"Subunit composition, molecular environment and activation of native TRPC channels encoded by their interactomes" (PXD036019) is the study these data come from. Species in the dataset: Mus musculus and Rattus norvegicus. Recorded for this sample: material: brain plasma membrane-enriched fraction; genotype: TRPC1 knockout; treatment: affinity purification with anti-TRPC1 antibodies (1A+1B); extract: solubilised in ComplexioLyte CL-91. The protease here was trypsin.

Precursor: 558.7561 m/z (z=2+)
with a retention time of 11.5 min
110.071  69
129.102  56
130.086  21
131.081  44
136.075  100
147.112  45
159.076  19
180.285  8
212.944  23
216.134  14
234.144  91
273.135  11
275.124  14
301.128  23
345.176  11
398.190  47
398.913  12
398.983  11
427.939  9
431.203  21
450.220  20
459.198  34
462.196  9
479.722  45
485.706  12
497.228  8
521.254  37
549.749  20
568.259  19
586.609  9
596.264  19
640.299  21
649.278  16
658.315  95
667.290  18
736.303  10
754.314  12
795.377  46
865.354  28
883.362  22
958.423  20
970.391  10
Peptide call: SAYHHASESK
Reliability: very strong, 99%
Modified residues: none
Mass error: -1.7 ppm
Intensity explained: 92%
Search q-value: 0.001
Precursor neutral mass: 1115.498 Da
Cleavage: one end was not made by the enzyme
Annotation: 136.08 (Y immonium), 658.32 (y6), 234.14 (y2), 110.07 (H immonium), 129.10 (y1-H2O), 398.19 (y7^2), 795.38 (y7), 479.72 (y8^2), 147.11 (y1), 131.08 (a2), 521.25 (y5), 459.20 (b4), 865.35 (b8-H2O), 301.13 (int(YH)), 883.36 (b8), 130.09 (y1-NH3), 640.30 (y6-H2O), 431.20 (a4), 549.75 (precursor-H2O^2), 450.22 (y4), 958.42 (y8), 159.08 (b2), 596.26 (b5), 568.26 (a5), 667.29 (b6), 649.28 (b6-H2O), 216.13 (y2-H2O), 275.12 (int(HH)), 754.31 (b7), 485.71 (b9^2), 273.14 (int(YH-CO)), 345.18 (y3-H2O), 736.30 (b7-H2O), 970.39 (b9)